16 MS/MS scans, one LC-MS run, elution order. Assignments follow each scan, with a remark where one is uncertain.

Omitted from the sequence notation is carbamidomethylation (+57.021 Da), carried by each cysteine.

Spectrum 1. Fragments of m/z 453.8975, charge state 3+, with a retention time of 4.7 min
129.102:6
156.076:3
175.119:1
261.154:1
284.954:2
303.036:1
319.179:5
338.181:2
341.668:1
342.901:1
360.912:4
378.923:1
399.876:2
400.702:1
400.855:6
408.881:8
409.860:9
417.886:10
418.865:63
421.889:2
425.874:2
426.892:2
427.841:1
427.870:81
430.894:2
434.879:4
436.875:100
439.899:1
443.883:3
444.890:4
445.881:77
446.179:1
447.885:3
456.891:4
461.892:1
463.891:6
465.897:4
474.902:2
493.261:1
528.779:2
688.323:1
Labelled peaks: nothing assigned
Candidate sequences: no confident match

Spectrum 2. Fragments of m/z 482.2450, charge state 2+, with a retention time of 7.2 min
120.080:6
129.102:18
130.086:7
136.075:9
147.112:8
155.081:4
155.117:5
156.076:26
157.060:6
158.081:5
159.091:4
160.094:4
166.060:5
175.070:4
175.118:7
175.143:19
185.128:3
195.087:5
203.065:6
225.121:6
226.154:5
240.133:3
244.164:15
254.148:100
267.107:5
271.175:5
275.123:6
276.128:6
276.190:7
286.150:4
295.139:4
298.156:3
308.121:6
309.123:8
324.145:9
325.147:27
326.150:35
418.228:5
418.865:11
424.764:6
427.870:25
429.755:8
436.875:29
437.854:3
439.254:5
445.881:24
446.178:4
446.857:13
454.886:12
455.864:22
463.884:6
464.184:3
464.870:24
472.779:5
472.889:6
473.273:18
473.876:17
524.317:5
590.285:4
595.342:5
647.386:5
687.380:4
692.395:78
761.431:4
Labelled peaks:
147.112  y_1 +K
244.164  y_2 +P
647.386  y_5 +FQK
761.431  y_6 +N
203.065  b_2 +SN[Deamidated]
129.102  y_1-H2O
130.086  y_1-NH3
226.154  y_2-H2O
175.070  a_2
120.080  F immonium
Candidate sequences:
#1 SN[Deamidated]NFQKPK 0.85
#2 none of these 0.15
Mods: deamidation on N2
Share of listed intensity explained: 10%
Order not shown by the fragments: S1-N2, F4-K6

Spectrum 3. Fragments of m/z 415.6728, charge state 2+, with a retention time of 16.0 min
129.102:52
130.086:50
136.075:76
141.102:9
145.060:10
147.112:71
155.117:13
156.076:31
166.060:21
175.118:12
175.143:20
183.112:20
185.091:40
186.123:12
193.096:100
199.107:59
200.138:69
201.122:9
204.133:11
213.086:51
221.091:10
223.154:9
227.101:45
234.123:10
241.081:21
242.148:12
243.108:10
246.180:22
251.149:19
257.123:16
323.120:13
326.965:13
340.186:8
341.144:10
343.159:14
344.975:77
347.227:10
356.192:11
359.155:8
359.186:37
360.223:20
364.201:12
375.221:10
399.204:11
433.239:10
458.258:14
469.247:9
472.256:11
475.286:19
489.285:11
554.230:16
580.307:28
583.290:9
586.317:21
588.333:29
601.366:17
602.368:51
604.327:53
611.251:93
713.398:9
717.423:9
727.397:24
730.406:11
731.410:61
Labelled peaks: nothing assigned
Candidate sequences: not identified

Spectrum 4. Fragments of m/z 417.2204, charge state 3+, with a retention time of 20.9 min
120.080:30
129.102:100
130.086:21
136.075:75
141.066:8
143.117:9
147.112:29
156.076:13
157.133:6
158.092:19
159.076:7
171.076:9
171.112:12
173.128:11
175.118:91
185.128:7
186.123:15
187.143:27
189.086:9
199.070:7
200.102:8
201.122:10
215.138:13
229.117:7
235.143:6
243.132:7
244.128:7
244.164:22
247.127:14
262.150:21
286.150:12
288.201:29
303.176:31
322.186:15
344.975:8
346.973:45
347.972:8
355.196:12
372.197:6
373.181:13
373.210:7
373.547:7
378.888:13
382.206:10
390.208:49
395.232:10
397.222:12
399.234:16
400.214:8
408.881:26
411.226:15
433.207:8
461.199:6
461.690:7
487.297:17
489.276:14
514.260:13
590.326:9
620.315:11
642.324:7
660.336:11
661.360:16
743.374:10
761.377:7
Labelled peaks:
175.118  y_1 +R
262.150  y_2 +S
390.208  y_3 +Q
489.276  y_4 +V
590.326  y_5 +T
661.360  y_6 +A
395.232  y_7++ +K
199.070  b_2 +ES[Dehydrated]
461.199  b_4 +YV
660.336  b_6 +KA
761.377  b_7 +T
158.092  y_1-NH3
372.197  y_3-H2O
373.181  y_3-NH3
642.324  b_6-H2O
743.374  b_7-H2O
171.076  a_2
433.207  a_4
400.214  int(ATVQ)
136.075  Y immonium
Candidate sequences:
#1 ES[Dehydrated]YVKATVQSR 0.45
#2 E[Dehydrated]SYVKATVQSR 0.40
#3 none of these 0.15
Protein: Myosin-4 (Myh4, Q5SX39)

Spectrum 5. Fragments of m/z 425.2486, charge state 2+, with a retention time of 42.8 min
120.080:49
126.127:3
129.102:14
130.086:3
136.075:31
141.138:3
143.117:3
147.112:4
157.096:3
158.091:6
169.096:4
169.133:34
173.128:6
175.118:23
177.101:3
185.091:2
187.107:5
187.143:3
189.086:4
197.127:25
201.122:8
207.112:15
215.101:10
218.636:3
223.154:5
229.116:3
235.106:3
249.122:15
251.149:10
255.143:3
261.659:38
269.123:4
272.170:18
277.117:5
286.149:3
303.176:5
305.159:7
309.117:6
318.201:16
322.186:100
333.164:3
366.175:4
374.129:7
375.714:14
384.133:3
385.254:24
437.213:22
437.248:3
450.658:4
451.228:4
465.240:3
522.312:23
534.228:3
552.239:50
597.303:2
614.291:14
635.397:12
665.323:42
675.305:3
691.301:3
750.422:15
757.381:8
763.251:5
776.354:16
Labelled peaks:
175.118  y_1 +R
272.170  y_2 +P
385.254  y_3 +L
522.312  y_4 +H
261.659  y_4++
750.422  y_6 +EV
375.714  y_6++
229.116  b_2 +VE
465.240  b_4 +VH
158.091  y_1-NH3
255.143  y_2-NH3
201.122  a_2
437.248  a_4
366.175  int(EVH)
Candidate sequences:
#1 VEVHLPR 0.99
Mods: none
Share of listed intensity explained: 23%
Protein: Phosphorylase b kinase regulatory subunit alpha, skeletal muscle isoform (Phka1, P18826)
Order not shown by the fragments: none

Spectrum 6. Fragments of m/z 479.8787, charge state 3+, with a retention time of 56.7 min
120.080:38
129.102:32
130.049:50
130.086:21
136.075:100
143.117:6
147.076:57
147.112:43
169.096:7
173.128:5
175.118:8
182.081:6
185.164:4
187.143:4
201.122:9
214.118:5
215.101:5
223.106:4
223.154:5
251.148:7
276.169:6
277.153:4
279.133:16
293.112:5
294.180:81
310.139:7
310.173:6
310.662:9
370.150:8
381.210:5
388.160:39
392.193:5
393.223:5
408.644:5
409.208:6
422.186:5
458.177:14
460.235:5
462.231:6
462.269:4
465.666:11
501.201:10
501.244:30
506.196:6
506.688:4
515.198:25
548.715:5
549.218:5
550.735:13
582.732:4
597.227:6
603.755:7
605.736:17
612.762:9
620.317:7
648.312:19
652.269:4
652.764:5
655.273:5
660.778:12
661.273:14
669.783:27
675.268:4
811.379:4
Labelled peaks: nothing assigned
Candidate sequences: unknown

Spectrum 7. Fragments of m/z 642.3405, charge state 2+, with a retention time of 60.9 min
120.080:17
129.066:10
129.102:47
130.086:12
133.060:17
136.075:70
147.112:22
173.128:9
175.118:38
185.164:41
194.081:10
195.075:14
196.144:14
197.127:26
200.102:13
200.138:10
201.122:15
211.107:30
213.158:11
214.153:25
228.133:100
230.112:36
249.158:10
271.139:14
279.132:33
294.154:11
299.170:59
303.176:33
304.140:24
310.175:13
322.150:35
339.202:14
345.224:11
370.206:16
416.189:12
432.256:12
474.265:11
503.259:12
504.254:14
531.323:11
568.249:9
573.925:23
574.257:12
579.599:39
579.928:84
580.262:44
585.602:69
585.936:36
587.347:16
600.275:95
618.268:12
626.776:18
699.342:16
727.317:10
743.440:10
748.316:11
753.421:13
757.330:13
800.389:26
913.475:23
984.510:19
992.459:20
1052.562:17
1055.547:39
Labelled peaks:
147.112  y_1 +K
800.389  y_7
913.475  y_8 +I
984.510  y_9 +A
1055.547  y_10 +A
228.133  b_2 +NL
299.170  b_3 +A
370.206  b_4 +A
129.102  y_1-H2O
130.086  y_1-NH3
211.107  b_2-NH3
200.138  a_2
Candidate sequences:
#1 NLAAIQTHTGEK isolated at M+1 0.80
#2 none of these 0.20

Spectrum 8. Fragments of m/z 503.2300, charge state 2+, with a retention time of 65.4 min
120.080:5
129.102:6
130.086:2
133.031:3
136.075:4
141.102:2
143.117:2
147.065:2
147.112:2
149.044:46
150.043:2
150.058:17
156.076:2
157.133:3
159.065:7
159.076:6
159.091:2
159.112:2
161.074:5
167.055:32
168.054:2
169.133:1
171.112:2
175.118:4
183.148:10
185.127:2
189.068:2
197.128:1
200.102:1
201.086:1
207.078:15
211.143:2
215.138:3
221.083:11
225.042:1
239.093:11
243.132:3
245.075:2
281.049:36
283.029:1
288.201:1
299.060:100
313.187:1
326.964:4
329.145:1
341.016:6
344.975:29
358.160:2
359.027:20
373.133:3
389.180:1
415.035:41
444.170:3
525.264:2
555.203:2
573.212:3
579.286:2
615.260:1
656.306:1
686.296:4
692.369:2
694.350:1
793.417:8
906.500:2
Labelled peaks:
150.058  y_1 +M
207.078  y_2 +G
243.132  b_2 +IE
358.160  b_3 +D
615.260  b_5 +EQ
686.296  b_6 +A
189.068  y_2-H2O
215.138  a_2
Candidate sequences:
#1 IEDEQALGM 0.85
#2 none of these 0.15
Mods: none
Share of listed intensity explained: 9%
Order not shown by the fragments: I1-E2, E4-Q5

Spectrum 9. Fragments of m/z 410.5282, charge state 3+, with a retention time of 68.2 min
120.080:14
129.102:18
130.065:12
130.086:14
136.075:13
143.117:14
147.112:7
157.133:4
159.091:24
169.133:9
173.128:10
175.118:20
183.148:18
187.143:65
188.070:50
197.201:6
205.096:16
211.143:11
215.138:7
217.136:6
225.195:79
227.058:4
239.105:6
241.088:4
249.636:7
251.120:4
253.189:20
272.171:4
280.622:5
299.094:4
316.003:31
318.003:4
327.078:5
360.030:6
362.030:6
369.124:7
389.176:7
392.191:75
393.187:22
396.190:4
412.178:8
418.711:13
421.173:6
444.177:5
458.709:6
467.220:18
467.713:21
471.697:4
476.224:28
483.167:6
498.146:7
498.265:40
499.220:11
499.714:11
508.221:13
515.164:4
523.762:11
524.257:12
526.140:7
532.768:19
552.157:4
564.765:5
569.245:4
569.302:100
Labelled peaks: nothing assigned
Candidate sequences: no peptide assigned

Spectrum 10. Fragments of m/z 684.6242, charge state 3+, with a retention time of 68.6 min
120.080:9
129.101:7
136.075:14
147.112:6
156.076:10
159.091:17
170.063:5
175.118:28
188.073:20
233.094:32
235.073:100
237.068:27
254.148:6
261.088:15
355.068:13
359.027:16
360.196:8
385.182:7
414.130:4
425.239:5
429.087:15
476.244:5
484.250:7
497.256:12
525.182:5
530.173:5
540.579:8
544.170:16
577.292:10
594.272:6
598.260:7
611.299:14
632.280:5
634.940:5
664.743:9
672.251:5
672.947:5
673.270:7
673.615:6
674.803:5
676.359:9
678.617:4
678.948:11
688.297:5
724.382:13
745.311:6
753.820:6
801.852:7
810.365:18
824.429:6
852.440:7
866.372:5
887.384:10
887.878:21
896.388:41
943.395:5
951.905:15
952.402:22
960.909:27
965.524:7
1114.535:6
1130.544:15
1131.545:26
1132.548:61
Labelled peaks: nothing assigned
Candidate sequences: no peptide assigned

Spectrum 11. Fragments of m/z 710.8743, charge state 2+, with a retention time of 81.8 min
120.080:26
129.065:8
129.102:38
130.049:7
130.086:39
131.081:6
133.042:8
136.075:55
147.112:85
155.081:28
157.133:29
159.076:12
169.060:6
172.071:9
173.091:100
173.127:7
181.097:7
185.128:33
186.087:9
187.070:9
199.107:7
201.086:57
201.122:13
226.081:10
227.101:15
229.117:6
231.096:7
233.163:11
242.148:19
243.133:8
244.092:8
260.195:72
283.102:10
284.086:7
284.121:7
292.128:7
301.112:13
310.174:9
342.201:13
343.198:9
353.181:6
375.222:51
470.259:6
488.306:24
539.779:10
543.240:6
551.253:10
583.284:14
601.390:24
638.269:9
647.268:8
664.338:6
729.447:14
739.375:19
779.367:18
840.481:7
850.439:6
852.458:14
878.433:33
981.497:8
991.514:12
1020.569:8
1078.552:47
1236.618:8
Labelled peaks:
147.112  y_1 +K
310.174  y_2 +Y
583.284  y_4 +SW
739.375  y_6 +GV
852.458  y_7 +I
981.497  y_8 +E
1078.552  y_9 +P
539.779  y_9++
1236.618  y_11 +GT
185.128  b_2 +LA
242.148  b_3 +G
343.198  b_4 +T
129.102  y_1-H2O
130.086  y_1-NH3
664.338  y_5-H2O
157.133  a_2
136.075  Y immonium
Candidate sequences:
#1 LAGTPEIGVSWYK 0.99
Mods: none
Share of listed intensity explained: 37%
Protein: Titin (Ttn, A2ASS6)
Order not shown by the fragments: L1-A2, G8-V9, S10-W11

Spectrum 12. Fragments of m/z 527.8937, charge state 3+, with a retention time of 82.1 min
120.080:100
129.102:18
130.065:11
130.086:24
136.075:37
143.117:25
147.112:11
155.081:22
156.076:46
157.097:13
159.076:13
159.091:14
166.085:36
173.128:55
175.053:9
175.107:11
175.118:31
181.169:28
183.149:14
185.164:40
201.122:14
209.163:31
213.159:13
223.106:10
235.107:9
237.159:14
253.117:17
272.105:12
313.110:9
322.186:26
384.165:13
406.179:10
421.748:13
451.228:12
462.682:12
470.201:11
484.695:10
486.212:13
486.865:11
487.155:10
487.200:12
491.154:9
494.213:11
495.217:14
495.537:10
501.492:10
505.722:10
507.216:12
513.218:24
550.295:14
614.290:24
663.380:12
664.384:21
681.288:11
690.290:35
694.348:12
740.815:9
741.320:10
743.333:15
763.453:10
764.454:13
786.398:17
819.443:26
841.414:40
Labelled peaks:
175.118  y_1 +R
322.186  y_2 +F
451.228  y_3 +E
614.290  y_4 +Y
743.333  y_5 +E
690.290  y_11++
740.815  y_12++ +T
494.213  y_12+++
681.288  y_11-H2O++
175.107  a_2
120.080  F immonium
136.075  Y immonium
741.320  y_12++ 13C
Candidate sequences:
#1 TTGLEEGIEYEFR and a calcium ion in place of two protons (+37.947 Da), position not fixed by the fragments 0.90
Protein: Titin (Ttn, A2ASS6)

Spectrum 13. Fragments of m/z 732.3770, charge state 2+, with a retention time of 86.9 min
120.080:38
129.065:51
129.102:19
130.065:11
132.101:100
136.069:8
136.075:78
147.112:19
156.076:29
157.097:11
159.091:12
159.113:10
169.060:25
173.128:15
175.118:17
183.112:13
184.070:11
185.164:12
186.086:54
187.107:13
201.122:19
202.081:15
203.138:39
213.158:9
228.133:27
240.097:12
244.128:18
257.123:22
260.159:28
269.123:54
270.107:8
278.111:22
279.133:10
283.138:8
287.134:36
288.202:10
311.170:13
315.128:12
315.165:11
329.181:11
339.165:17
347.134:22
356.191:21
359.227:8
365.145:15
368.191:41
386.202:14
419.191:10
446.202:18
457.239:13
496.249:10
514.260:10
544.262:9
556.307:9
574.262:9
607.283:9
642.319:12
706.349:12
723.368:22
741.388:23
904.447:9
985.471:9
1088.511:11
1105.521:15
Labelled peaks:
132.101  y_1 +L
203.138  y_2 +A
260.159  y_3 +G
359.227  y_4 +V
723.368  y_7 +YNS
186.086  b_2 +GQ
287.134  b_3 +T
386.202  b_4 +V
514.260  b_5 +Q
642.319  b_6 +Q
741.388  b_7 +V
904.447  b_8 +Y
1105.521  b_10 +NS
169.060  b_2-NH3
269.123  b_3-H2O
270.107  b_3-NH3
368.191  b_4-H2O
496.249  b_5-H2O
129.065  int(GA)
129.102  int(VG-CO)
157.097  int(VG)
159.113  int(SV-CO)
173.128  int(TV-CO)
183.112  int(TV-H2O)
184.070  int(NS-H2O)
187.107  int(SV)
201.122  int(TV)
202.081  int(NS)
228.133  int(VQ)
244.128  int(SVG)
257.123  int(QQ)
278.111  int(YN)
311.170  int(QTV-H2O)
315.165  int(SVGA)
329.181  int(QTV)
347.134  int(YNS-H2O)
356.191  int(VQQ)
365.145  int(YNS)
457.239  int(QTVQ)
136.075  Y immonium
Candidate sequences:
#1 GQTVQQVYNSVGAL 0.99
Mods: none
Share of listed intensity explained: 75%
Order not shown by the fragments: G1-Q2, N9-S10

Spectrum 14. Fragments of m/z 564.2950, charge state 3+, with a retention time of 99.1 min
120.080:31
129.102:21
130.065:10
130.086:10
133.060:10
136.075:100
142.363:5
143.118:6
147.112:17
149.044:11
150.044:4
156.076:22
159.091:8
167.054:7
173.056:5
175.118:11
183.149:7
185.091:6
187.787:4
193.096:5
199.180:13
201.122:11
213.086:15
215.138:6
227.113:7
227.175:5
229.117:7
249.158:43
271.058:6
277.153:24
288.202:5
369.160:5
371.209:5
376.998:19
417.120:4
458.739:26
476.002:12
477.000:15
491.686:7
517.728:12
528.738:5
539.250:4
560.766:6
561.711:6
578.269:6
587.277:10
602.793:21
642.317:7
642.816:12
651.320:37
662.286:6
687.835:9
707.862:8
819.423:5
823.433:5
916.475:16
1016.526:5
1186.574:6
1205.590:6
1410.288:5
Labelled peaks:
147.112  y_1 +K
602.793  y_11++
651.320  y_12++ +P
707.862  y_13++ +L
277.153  b_2 +YL
129.102  y_1-H2O
130.086  y_1-NH3
1186.574  y_11-H2O
642.317  y_12-H2O++
249.158  a_2
136.075  Y immonium
Candidate sequences:
#1 YLLPPDAPELVQAVK with a calcium ion in place of two protons (+37.947 Da) (unlocalised) 0.40
#2 none of these 0.60

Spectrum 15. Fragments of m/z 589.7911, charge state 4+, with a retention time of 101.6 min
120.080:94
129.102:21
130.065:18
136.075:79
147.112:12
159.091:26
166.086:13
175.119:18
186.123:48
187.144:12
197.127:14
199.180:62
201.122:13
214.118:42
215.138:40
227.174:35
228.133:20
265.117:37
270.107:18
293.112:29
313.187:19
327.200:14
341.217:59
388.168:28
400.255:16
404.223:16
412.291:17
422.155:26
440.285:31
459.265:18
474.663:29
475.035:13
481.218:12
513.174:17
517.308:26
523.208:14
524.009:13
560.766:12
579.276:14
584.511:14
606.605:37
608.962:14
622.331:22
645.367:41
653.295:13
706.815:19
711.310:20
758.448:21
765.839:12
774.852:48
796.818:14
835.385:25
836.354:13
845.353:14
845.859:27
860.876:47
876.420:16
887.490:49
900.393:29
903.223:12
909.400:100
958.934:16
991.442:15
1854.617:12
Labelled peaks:
147.112  y_1 +K
400.255  y_4 +PVG
653.295  y_11++
774.852  y_14++ +SGV
860.876  y_16++ +GD
909.400  y_17++ +P
958.934  y_18++ +V
227.174  b_2 +II
341.217  b_3 +N
440.285  b_4 +V
129.102  y_1-H2O
186.123  y_2-H2O
765.839  y_14-H2O++
900.393  y_17-H2O++
199.180  a_2
412.291  a_4
270.107  int(PGD)
313.187  int(NVV)
327.200  int(INV)
120.080  F immonium
136.075  Y immonium
Candidate sequences:
#1 IINVVPGDSGVYSFEVQNPVGK and a calcium ion in place of two protons (+37.947 Da), position not fixed by the fragments 0.40
#2 none of these 0.60

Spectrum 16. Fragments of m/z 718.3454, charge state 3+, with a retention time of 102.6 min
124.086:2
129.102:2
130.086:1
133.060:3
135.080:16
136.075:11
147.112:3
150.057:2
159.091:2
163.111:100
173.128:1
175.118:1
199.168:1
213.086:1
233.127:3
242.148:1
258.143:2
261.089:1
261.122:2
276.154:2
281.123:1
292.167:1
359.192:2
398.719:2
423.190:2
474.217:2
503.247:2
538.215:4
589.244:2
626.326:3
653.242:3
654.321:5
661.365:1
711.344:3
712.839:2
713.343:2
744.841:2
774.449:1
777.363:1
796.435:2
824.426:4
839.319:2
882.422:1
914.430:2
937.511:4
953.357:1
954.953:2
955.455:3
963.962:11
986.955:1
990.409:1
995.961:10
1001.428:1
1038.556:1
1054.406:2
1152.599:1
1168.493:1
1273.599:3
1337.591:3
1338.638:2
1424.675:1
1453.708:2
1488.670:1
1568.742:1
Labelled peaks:
175.118  y_1 +R
824.426  y_6
937.511  y_7 +I
1038.556  y_8 +T
1152.599  y_9 +N
1001.428  b_8
213.086  b_2-H2O
1568.742  b_13-NH3
Candidate sequences:
#1 TETEKQHM[Oxidation]NTIKQLELR and a calcium ion in place of two protons (+37.947 Da), position not fixed by the fragments 0.40
#2 none of these 0.60

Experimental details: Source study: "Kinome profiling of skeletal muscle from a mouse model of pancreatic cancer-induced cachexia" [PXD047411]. Derived from Mus musculus. Experimental condition: strain: C57BL/6J; material: quadriceps muscle; extract: multiplexed kinase inhibitor bead enrichment. The peptides result from digestion with trypsin. Mass spectrometer: Q Exactive HF. Fragmentation method: HCD.